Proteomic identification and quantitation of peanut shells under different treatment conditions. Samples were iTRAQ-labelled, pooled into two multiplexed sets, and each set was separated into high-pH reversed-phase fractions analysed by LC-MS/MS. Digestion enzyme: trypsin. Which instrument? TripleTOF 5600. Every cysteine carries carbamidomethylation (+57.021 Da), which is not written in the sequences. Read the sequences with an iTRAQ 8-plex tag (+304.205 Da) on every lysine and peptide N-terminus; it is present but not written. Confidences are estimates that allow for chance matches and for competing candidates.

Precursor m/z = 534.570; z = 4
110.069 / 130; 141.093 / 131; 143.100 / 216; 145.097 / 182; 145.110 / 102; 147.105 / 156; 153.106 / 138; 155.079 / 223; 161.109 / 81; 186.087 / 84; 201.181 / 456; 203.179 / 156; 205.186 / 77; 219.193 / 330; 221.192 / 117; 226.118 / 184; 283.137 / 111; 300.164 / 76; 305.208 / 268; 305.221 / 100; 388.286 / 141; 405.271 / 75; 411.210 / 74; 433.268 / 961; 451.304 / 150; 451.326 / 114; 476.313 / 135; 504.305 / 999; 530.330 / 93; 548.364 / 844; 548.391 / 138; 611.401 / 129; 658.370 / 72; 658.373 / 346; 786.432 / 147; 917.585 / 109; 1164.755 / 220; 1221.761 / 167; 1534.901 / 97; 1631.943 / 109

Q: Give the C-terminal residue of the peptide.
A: Lysine [K].

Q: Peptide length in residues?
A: Residue count: 13.

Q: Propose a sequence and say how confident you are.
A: QAPGAGQGPSKPK
Reliability: very high, 99%

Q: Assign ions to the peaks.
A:
155.08 internal PG
186.09 internal GQ
226.12 internal APG
283.14 internal QGP
305.21 cleaved tag
405.27 a1
433.27 b1
451.33 y1
476.31 a2
504.31 b2
548.36 y2
611.40 y6++
658.37 b4
786.43 b6
1164.76 y5
1221.76 y6
1534.90 y10
1631.94 y11

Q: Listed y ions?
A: y1, y2, y5, y6, y10 and y11.

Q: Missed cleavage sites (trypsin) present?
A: No missed cleavages.